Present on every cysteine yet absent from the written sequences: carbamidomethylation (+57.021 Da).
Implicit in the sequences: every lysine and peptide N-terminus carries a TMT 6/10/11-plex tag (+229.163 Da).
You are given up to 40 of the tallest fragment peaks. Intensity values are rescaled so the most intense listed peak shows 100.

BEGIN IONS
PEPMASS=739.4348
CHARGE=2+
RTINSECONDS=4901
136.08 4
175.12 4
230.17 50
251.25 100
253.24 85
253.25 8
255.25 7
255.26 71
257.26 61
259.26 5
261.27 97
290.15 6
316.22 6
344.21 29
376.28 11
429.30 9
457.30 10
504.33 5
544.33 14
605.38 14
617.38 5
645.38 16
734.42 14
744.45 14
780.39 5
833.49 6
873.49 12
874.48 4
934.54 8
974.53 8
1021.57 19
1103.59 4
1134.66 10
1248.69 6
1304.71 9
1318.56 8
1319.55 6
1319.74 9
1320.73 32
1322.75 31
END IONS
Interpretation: NLSTVETQK - almost certain
Formula: C58[13C]8H114N14[15N]2O21; Error: -0.2 ppm; Intensity explained: 32%; Bonds covered: 8 of 8; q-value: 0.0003; Precursor neutral mass: 1476.855 Da
Assignments: cleaved tag 230.17, a_1 316.22, b_1 344.21, y_1 376.28, a_2 429.30, b_2 457.30, y_2 504.33, b_3 544.33, y_3 605.38, a_4 617.38, b_4 645.38, y_4 734.42, b_5 744.45, y_5 833.49, b_6 873.49, y_6 934.54, b_7 974.53, y_7 1021.57, y_8 1134.66

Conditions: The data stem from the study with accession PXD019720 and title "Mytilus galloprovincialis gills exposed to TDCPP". This one is from Mytilus galloprovincialis. Sample details: run type: fraction series; material: gills; mixed conditions: control, solvent control (acetone) and TDCPP 10 µg/L at 7 and 28 days; extract: high pH reversed-phase peptide fraction; fraction: fraction 5. Digestion: trypsin. The peptides were measured on LTQ Orbitrap Elite.